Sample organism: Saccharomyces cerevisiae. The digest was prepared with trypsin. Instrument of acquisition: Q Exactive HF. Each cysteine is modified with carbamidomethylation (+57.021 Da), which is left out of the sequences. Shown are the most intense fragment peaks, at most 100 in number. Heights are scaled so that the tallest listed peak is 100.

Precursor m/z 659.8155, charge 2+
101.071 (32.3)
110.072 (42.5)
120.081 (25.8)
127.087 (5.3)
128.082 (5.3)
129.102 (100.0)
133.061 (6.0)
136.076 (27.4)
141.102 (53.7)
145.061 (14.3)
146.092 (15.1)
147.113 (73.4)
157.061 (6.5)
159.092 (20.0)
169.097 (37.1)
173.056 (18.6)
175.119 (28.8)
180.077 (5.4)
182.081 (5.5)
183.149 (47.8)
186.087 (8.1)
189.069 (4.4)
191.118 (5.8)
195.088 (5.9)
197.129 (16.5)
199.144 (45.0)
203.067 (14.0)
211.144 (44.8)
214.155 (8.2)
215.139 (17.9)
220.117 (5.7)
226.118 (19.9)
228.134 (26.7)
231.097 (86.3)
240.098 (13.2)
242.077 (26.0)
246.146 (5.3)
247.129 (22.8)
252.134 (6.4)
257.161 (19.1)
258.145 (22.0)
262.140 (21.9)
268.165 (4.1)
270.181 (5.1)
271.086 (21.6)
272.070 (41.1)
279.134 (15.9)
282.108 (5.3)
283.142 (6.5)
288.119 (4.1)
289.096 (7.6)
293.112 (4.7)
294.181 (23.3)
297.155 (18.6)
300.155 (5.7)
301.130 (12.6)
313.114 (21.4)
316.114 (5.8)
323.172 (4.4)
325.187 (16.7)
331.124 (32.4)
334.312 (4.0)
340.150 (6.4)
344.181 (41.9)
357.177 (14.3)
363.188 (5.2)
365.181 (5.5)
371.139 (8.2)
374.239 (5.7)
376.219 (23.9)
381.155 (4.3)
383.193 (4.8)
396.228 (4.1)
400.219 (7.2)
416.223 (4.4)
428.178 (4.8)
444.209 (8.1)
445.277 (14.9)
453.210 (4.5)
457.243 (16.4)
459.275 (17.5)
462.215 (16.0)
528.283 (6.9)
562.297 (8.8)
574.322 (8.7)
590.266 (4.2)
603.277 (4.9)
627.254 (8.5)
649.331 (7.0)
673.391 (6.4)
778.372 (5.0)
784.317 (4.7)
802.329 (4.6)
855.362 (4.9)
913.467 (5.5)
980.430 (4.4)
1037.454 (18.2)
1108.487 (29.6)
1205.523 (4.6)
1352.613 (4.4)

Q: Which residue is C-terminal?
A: Lysine [K].

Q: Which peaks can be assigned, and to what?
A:
129.102	y1-H2O
147.113	y1
183.149	a2
211.144	b2
101.071	imm. Q
1108.487	y10
376.219	y3
258.145	y2-NH3
159.092	imm. W
257.161	y2-H2O
1037.454	y9
562.297	y4
649.331	y5
778.372	y6
603.277	y11++
980.430	y8

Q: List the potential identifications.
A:
1. LPAGSDESWTQK	0.99

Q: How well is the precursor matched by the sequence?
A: The calculated m/z equals 659.8173; accordingly, the error equals -2.8 ppm.